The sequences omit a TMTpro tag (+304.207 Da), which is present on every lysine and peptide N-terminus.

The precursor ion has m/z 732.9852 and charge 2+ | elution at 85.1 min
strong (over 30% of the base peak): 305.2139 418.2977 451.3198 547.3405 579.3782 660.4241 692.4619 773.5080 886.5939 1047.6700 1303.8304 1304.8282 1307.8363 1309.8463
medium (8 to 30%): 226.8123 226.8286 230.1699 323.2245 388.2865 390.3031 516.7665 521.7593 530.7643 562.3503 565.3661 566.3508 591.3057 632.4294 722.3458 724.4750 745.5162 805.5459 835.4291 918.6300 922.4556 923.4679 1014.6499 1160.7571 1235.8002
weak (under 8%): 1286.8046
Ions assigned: y1 +K at 451.3198; y2 +Q at 579.3782; y3 +L at 692.4619; y4 +L at 805.5459; y5 +L at 918.6300; y6 +E at 1047.6700; b1 +I at 418.2977; b2 +E at 547.3405; b3 +L at 660.4241; b4 +L at 773.5080; b5 +L at 886.5939; b6 +Q at 1014.6499; y2-NH3 at 562.3503; a1 at 390.3031; a3 at 632.4294; a4 at 745.5162; precursor-NH3++ at 724.4750; whole tag at 305.2139
Sequence: IELLLQK
Assignment confidence: 90%
Mods: only the fixed ones
Elemental formula: C56[13C]14H123N11[15N]4O17
Calculated mass: 1463.9572 Da
Error: -1.0 ppm
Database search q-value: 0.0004
Observed mass: 1463.956 Da

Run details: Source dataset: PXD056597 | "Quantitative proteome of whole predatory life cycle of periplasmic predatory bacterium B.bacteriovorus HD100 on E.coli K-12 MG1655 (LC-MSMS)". The sample analysed here came from Bdellovibrio bacteriovorus HD100. Experimental condition: strain: HD100 and K-12 MG1655; material: cell pellet; genotype: wild type; medium: Ca/HEPES buffer. enzyme=trypsin. MS instrument: Orbitrap Fusion Lumos.